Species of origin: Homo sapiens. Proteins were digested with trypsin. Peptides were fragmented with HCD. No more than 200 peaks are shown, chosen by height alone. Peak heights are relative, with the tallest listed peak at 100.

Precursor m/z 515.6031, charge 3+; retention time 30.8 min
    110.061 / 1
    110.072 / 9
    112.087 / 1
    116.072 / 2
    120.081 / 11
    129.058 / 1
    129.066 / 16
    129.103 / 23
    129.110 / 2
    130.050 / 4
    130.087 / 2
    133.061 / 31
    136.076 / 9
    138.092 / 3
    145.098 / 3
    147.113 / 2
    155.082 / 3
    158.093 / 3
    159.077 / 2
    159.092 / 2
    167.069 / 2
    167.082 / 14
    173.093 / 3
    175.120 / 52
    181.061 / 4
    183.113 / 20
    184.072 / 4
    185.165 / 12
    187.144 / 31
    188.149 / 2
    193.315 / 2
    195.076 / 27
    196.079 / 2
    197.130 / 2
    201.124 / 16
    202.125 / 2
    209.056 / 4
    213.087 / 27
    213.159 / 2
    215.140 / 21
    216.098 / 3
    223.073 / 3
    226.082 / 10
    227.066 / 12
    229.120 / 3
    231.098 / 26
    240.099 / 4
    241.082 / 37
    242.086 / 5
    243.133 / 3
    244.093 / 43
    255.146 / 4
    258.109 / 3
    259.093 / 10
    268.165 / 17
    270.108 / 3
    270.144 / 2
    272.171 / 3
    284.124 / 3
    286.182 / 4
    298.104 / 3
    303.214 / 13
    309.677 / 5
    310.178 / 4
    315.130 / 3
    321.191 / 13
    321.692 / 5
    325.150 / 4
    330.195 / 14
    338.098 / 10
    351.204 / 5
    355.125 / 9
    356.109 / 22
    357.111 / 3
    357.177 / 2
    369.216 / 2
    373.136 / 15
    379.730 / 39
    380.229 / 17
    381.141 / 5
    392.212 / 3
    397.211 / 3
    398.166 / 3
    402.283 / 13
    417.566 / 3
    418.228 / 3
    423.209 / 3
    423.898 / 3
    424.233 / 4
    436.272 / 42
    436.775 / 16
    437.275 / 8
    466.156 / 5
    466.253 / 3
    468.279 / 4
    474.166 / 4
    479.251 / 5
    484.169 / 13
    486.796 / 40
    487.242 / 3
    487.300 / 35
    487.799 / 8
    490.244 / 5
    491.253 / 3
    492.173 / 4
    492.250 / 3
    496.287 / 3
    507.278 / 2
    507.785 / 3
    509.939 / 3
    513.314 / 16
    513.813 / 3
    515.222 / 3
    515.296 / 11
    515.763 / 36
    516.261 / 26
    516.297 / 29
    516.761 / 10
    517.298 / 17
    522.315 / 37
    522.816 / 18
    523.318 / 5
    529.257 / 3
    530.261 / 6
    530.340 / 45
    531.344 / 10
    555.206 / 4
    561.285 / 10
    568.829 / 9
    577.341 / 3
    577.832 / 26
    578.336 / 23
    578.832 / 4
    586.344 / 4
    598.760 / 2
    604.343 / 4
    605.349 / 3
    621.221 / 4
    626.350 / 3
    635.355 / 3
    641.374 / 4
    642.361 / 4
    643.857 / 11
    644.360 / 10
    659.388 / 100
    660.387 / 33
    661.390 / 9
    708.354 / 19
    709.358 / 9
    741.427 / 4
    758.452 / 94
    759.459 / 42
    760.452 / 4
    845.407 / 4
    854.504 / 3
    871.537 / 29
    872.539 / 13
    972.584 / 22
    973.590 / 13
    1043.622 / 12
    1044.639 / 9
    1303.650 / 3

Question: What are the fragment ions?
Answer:
y1 +R	175.120
y2 +K	303.214
y3 +V	402.283
y4 +Q	530.340
y5 +E	659.388
y5^2+	330.195
y6 +V	758.452
y6^2+	379.730
y7 +L	871.537
y7^2+	436.272
y8 +T	972.584
y8^2+	486.796
y9 +A	1043.622
y9^2+	522.315
y10^2+ +Q	586.344
y11^2+ +D	643.857
b2 +EE	259.093
y1-NH3	158.093
y4-NH3	513.314
y5-H2O	641.374
y5-NH3	642.361
y5-H2O^2+	321.191
y6-NH3	741.427
y7-NH3	854.504
y10-H2O^2+	577.341
y10-NH3^2+	577.832
b2-H2O	241.082
b3-H2O	356.109
b4-H2O	484.169
b5-H2O	555.206
a2	231.098
AT-CO internal	145.098
AT-H2O internal	155.082
AT internal	173.093
LV-CO internal	185.165
TL-CO internal	187.144
TL-H2O internal	197.130
VE-CO internal	201.124
LV internal	213.159
TL internal	215.140
DQ-CO internal	216.098
VE internal	229.120
EQ-H2O internal	240.099
DQ internal	244.093
EQ internal	258.109
DQA internal	315.130
EDQ-H2O internal	355.125
VEQ internal	357.177
EDQ internal	373.136
imm. R-NH3	112.087
TL-CO internal isotope	188.149
VE-CO internal isotope	202.125
b2-H2O isotope	242.086
y5-H2O^2+ isotope	321.692
b3-H2O isotope	357.111
y6^2+ isotope	380.229
y7^2+ isotope	436.775
y7^2+ 2nd isotope	437.275
y8^2+ isotope	487.300
y8^2+ 2nd isotope	487.799
y9^2+ isotope	522.816
y9^2+ 2nd isotope	523.318
y4 isotope	531.344
y10-NH3^2+ isotope	578.336
y10-NH3^2+ 2nd isotope	578.832
y11^2+ isotope	644.360
y5 isotope	660.387
y5 2nd isotope	661.390
y6 isotope	759.459
y7 isotope	872.539
y8 isotope	973.590

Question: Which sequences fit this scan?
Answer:
1) EEDQATLVEQVKR - high

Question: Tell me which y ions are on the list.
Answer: y1, y2, y3, y4, y5, y6, y7, y8, y9, y10 and y11.

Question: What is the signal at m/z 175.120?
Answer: Ion y1 is the peak at m/z 175.120: the last residue (R), charge 1+.